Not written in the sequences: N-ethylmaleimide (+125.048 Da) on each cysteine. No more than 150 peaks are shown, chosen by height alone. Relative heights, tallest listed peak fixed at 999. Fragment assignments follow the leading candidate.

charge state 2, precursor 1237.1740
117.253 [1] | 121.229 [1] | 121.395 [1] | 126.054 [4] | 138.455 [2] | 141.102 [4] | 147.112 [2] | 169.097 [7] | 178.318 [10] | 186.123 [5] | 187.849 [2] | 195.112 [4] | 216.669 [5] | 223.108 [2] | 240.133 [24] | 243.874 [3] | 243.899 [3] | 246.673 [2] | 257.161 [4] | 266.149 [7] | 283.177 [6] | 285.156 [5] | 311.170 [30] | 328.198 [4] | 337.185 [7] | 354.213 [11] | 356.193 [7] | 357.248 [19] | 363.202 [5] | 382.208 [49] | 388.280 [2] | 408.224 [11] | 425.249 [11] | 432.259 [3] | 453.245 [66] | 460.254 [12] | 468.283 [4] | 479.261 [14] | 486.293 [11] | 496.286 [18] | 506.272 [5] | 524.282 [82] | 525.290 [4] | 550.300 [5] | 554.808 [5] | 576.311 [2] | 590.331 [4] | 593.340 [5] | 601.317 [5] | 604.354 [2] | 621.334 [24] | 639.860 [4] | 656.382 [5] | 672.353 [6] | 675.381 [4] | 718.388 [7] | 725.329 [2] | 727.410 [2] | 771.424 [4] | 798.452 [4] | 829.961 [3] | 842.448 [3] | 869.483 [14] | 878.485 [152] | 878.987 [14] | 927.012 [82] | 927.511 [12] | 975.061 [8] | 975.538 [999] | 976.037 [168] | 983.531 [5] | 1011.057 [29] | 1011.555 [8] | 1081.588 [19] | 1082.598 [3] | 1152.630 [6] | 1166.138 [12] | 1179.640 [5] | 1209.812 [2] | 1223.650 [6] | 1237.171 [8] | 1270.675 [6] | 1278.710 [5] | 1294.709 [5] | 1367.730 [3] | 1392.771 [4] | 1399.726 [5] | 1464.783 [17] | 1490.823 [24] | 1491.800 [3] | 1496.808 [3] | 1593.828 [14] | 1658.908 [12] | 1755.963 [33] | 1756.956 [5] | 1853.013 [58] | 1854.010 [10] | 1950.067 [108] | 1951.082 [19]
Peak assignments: [(147.112, "y1"), (357.248, "y3"), (486.293, "y4"), (601.317, "y5"), (672.353, "y6"), (771.424, "y7"), (1081.588, "y11"), (1152.630, "y12"), (1294.709, "y14"), (1490.823, "y16"), (1658.908, "y18"), (829.961, "y18^2"), (1755.963, "y19"), (878.485, "y19^2"), (1853.013, "y20"), (927.012, "y20^2"), (1950.067, "y21"), (975.538, "y21^2"), (1011.057, "y22^2"), (1166.138, "y26^2"), (240.133, "b3"), (311.170, "b4"), (382.208, "b5"), (453.245, "b6"), (524.282, "b7"), (621.334, "b8"), (718.388, "b9"), (983.531, "b12"), (1179.640, "b14"), (1392.771, "b17"), (468.283, "y4-H2O"), (869.483, "y19-H2O^2"), (506.272, "b7-H2O"), (283.177, "a4"), (354.213, "a5"), (425.249, "a6"), (496.286, "a7"), (593.340, "a8"), (1237.171, "p^2"), (141.102, "internal AP-CO"), (169.097, "internal AP"), (195.112, "internal PP"), (266.149, "internal APP"), (285.156, "internal AAAA"), (337.185, "internal AAPP"), (363.202, "internal APPP"), (460.254, "internal PPPPA"), (479.261, "internal PAAAAP"), (525.290, "b7 M+1"), (878.987, "y19^2 M+1"), (927.511, "y20^2 M+1"), (976.037, "y21^2 M+1"), (1011.555, "y22^2 M+1"), (1082.598, "y11 M+1"), (1756.956, "y19 M+1"), (1854.010, "y20 M+1"), (1951.082, "y21 M+1")]
Candidates, best first:
1. AAPAAAAPPPPAPVAAAPAAAVADEPLK (90%)
Molecular formula: C113H181N29O33; Theoretical neutral mass: 2472.3377 Da; Precursor error: -1.7 ppm; Share of listed intensity explained: 92%; Bond coverage: 19 of 27; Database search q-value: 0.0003; Taxon: Rhodotorula toruloides; Measured neutral mass: 2472.333 Da

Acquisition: The study's record names Yarrowia lipolytica and Rhodotorula toruloides. Sample details: strain: IFO0880; material: cells; method: label-free data-dependent acquisition, Orbitrap Fusion Lumos. The protein sample was treated with trypsin for digestion. Dissociation method: HCD.